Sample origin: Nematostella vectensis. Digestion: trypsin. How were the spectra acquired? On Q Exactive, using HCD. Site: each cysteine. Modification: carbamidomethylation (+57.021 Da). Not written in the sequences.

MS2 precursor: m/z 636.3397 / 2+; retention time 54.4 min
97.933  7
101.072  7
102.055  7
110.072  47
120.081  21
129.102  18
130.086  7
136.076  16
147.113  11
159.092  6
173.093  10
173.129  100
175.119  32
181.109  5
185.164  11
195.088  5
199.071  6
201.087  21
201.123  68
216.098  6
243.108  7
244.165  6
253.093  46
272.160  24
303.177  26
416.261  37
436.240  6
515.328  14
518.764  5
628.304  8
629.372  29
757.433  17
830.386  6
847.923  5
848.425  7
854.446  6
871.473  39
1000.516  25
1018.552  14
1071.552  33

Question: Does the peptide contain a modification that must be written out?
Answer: Modifications to report: none.

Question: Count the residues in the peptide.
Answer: 11 residues long.

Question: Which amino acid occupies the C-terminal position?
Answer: Arginine (R)

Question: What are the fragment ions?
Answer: 101.072 imm Q, 102.055 imm E, 173.093 int(AE-28), 173.129 a2, 175.119 y1, 201.087 int(AE), 201.123 b2, 243.108 int(NQ), 244.165 a3, 272.160 b3, 303.177 y2, 416.261 y3, 436.240 y7(2+), 515.328 y4, 629.372 y5, 757.433 y6, 854.446 y7-17, 871.473 y7, 1000.516 y8, 1071.552 y9

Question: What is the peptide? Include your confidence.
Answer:
1. SLAENQNVLQR	0.99